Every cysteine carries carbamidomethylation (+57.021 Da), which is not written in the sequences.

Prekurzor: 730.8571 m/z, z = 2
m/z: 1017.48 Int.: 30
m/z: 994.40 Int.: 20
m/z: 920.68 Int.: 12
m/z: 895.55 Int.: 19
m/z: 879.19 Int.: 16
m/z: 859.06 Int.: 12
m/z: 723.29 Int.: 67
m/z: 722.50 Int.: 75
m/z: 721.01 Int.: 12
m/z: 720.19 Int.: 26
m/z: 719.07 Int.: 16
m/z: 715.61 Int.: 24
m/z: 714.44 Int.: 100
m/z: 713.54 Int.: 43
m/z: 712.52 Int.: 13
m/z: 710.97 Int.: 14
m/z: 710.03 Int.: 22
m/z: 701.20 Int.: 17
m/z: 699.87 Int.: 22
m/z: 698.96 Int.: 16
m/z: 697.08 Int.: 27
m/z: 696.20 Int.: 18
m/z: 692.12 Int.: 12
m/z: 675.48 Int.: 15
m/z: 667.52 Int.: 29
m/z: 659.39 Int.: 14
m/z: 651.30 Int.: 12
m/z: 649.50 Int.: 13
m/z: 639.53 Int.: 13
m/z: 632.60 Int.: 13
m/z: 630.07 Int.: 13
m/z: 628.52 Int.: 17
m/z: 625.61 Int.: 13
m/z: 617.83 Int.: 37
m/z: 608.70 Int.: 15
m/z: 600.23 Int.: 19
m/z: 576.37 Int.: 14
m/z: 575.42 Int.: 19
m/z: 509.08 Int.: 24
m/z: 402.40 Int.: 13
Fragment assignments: {"714.44": "b_8", "696.20": "b_8-H2O", "600.23": "y_5 or b_7", "715.61": "b_8 isotope"}
Best match: GTLAAADNM(ox)DPLQK
How sure: 40%
Lower-ranked matches: none in contention
Precursor neutral mass: 1459.700 Da

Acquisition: Sample species: Ceratopteris richardii. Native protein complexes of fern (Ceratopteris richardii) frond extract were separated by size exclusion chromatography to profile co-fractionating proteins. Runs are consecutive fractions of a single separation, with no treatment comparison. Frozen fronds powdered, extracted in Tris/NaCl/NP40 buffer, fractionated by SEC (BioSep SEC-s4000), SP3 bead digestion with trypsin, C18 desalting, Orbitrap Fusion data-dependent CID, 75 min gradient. Recorded for this sample: run type: fraction series; material: frond extract; extract: native extract, size exclusion chromatography. The protease used was trypsin. Data were collected on Orbitrap Fusion. Expect fragment mass errors of up to 0.5 m/z.